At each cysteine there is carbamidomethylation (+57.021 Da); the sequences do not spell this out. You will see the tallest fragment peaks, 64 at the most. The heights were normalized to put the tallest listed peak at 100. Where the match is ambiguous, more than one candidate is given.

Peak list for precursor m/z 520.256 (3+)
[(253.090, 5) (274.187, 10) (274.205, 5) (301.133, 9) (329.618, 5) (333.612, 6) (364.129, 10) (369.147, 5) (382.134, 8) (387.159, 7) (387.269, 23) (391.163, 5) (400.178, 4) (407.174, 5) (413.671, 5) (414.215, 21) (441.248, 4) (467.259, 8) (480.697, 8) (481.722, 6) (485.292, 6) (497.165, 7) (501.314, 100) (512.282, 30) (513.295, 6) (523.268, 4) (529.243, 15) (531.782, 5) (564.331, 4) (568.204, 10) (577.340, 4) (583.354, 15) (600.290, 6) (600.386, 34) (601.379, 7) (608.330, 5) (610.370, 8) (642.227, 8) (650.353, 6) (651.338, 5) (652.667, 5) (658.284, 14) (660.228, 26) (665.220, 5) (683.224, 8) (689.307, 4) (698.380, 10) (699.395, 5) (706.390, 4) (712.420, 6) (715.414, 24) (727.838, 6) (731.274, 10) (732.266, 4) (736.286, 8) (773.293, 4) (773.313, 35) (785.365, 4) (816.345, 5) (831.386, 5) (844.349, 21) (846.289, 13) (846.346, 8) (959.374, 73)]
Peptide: IYHDEDADVNIVR (99%)
Modified residues: none
Calculated monoisotopic mass: 1557.7423 Da
Share of listed intensity explained: 56%
Backbone bonds with an ion: 9 of 12
Protein: Acetohydroxy-acid reductoisomerase (ilv3, A0A4V6MB81)
Measured neutral mass: 1557.746 Da
Residues the ladder does not order: I1-H3, V12-R13
Interpreted peaks:
[(253.090, 5)(n/a) (274.187, 10)(y2) (274.205, 5)(n/a) (301.133, 9)(n/a) (329.618, 5)(n/a) (333.612, 6)(n/a) (364.129, 10)(n/a) (369.147, 5)(n/a) (382.134, 8)(internal HDE) (387.159, 7)(b6^2+) (387.269, 23)(y3) (391.163, 5)(n/a) (400.178, 4)(n/a) (407.174, 5)(n/a) (413.671, 5)(b7-18^2+) (414.215, 21)(b3) (441.248, 4)(n/a) (467.259, 8)(n/a) (480.697, 8)(n/a) (481.722, 6)(n/a) (485.292, 6)(n/a) (497.165, 7)(internal HDED) (501.314, 100)(y4) (512.282, 30)(n/a) (513.295, 6)(n/a) (523.268, 4)(n/a) (529.243, 15)(b4) (531.782, 5)(n/a) (564.331, 4)(n/a) (568.204, 10)(n/a) (577.340, 4)(n/a) (583.354, 15)(y5-17) (600.290, 6)(n/a) (600.386, 34)(y5) (601.379, 7)(n/a) (608.330, 5)(n/a) (610.370, 8)(n/a) (642.227, 8)(n/a) (650.353, 6)(n/a) (651.338, 5)(n/a) (652.667, 5)(n/a) (658.284, 14)(b5) (660.228, 26)(n/a) (665.220, 5)(n/a) (683.224, 8)(n/a) (689.307, 4)(n/a) (698.380, 10)(y6-17) (699.395, 5)(n/a) (706.390, 4)(n/a) (712.420, 6)(n/a) (715.414, 24)(y6) (727.838, 6)(n/a) (731.274, 10)(n/a) (732.266, 4)(n/a) (736.286, 8)(n/a) (773.293, 4)(n/a) (773.313, 35)(b6) (785.365, 4)(n/a) (816.345, 5)(n/a) (831.386, 5)(n/a) (844.349, 21)(b7) (846.289, 13)(n/a) (846.346, 8)(n/a) (959.374, 73)(b8)]

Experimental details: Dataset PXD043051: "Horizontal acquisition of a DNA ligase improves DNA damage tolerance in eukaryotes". Material from Adineta vaga was analysed. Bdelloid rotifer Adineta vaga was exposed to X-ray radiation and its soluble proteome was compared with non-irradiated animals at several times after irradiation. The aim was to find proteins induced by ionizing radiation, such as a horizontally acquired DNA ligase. Sample conditions: material: whole animal soluble protein extract. Digest: trypsin. These spectra were measured on timsTOF Pro.